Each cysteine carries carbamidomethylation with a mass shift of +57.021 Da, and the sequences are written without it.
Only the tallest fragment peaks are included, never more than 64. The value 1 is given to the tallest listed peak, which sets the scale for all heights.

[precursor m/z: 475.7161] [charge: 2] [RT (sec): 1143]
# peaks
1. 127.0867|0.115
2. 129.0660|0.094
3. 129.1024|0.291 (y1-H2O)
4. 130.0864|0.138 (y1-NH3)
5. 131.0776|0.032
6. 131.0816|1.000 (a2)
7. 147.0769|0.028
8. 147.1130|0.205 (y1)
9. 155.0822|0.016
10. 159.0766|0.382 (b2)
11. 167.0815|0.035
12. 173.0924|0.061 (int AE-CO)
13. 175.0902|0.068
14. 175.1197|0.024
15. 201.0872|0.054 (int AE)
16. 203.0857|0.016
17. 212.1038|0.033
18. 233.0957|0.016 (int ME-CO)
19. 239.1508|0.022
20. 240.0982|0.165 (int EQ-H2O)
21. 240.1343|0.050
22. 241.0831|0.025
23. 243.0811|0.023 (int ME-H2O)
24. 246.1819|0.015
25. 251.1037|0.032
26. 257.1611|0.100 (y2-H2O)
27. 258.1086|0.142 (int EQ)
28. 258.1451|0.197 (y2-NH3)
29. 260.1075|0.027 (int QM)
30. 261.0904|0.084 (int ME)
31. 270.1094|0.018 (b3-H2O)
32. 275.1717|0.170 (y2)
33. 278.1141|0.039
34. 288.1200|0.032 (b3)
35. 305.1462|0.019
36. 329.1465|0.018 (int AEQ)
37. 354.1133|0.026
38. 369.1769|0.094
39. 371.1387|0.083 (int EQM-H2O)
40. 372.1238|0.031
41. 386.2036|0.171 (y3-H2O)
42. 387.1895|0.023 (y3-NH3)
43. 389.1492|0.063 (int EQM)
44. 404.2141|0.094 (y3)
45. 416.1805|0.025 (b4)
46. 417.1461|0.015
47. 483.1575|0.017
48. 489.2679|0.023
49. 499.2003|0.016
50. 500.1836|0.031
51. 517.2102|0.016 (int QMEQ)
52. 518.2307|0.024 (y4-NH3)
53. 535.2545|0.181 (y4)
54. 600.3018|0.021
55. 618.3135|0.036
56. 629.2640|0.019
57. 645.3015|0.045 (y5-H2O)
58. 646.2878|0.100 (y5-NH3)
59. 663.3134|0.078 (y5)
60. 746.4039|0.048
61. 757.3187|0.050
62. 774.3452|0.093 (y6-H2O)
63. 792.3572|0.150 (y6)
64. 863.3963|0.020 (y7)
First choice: SAEQMEQK
Match confidence: 99%
Molecular formula: C37H63N11O16S
Theoretical neutral mass: 949.4175 Da
Matched intensity: 80%
Bonds covered: 7 of 7
Protein: Retinol dehydrogenase 16 (RDH16, O75452)
Species: Homo sapiens
Neutral mass: 949.418 Da

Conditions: Material from Homo sapiens was analysed. Conditions of this sample: clinical group: histologically normal; time: adult; material: liver; extract: basic reversed-phase peptide fractionation; method: basic reversed-phase fractionation, LTQ Orbitrap Elite; fraction: 08. Digested with trypsin. The technique used to fragment the peptides was HCD.